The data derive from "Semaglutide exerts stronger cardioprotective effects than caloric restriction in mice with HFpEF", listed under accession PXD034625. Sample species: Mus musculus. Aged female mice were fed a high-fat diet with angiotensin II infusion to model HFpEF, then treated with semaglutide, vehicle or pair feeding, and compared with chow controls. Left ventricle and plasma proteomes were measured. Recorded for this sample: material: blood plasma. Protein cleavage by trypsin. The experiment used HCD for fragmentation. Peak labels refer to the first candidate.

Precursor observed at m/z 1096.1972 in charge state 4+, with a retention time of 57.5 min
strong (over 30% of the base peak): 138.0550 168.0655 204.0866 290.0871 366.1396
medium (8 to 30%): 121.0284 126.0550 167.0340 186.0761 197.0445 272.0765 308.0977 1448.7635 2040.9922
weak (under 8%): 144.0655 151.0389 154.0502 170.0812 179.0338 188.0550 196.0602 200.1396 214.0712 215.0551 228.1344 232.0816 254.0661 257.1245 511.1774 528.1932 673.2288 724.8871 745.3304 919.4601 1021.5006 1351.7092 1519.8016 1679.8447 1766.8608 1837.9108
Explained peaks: no ion series assigned
Putative peptide: no peptide assigned